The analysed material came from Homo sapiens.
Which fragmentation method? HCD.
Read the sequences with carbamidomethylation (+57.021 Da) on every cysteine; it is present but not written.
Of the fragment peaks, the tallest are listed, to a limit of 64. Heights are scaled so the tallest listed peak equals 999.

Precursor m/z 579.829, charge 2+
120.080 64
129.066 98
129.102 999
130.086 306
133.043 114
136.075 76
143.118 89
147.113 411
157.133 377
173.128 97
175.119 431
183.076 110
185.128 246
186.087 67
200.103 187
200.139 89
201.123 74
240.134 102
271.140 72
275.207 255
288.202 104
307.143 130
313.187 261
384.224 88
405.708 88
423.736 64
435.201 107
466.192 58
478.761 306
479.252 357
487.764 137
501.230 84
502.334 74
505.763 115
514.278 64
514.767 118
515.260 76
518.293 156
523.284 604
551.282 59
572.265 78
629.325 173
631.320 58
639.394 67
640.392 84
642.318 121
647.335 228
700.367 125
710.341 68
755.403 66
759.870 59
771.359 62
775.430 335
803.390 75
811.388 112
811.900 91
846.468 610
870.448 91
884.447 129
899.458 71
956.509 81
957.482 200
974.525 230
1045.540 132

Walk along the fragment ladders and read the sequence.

The precursor's neutral mass is 1157.643 Da, given m/z 579.829 and charge 2+.

Reading from the C-terminal end, the y series starts at water plus a proton (19.018):
y1 147.113: +128.095 = K
y2 275.207: +128.094 = K
y4 518.293: +243.086 = possibly D + Q, or E + N, or G + W
y5 647.335: +129.042 = E
y6 775.430: +128.095 = K
y7 846.468: +71.038 = A
y8 974.525: +128.057 = Q
Gap from the last y ion to MH+: 184.13 = possibly A + L/I

b series, N-terminal residue first, counted from a proton (1.007):
b2 185.128: +184.121 = possibly A + L/I
b3 313.187: +128.059 = Q
b4 384.224: +71.037 = A
b? 755.403: +371.179 = a gap, not read here
b? 884.447: +129.044 = E
The last b ion falls 256.19 short of MH+ minus water, which corresponds to a mass that would fit K + K

b 755.403 plus y 518.293 differs from the neutral mass plus two protons by 114.04 = N

Combined: [184.121]QAKENEKK. These steps give only the mass of each gap.

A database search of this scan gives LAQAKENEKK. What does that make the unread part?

Gap 184.121 -> LA (184.121)
Total: 1157.640 Da calculated, 1157.643 Da from the precursor.

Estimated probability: 99%
Matched peaks: 129.102 y_1-18, 130.086 y_1-17, 147.113 y_1, 157.133 a_2, 185.128 b_2, 200.103 int AQ, 200.139 int AK, 271.140 int AQA, 275.207 y_2, 313.187 b_3, 384.224 b_4, 423.736 y_7^2+, 478.761 y_8-18^2+, 479.252 y_8-17^2+, 487.764 y_8^2+, 501.230 int KENE, 514.278 y_9-18^2+, 514.767 y_9-17^2+, 518.293 y_4, 523.284 y_9^2+, 629.325 y_5-18, 647.335 y_5, 755.403 b_7, 775.430 y_6, 846.468 y_7, 884.447 b_8, 956.509 y_8-18, 974.525 y_8